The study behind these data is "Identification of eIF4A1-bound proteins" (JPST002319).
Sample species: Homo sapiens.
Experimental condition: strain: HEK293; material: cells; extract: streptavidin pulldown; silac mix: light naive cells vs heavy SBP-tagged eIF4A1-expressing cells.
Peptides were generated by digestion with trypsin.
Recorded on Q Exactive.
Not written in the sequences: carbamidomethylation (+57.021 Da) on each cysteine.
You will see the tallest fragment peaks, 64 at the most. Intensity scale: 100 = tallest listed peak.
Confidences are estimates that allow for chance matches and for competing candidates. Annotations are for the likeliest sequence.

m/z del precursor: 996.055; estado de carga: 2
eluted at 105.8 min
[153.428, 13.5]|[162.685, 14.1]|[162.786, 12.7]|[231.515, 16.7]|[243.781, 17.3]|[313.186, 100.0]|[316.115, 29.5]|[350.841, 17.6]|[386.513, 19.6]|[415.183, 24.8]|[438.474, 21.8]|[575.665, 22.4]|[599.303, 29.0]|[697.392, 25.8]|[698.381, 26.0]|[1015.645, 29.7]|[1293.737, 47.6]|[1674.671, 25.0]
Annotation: 313.186 is y2 +QR(+10), 697.392 is y6, 1293.737 is y11, 415.183 is b4, 698.381 is b7 +AVI, 316.115 is internal DEA
Possible identities: {"AVDEAVILLQEIGVLDQR(+10)": "60%", "none of these": "40%"}
Precursor neutral mass: 1990.095 Da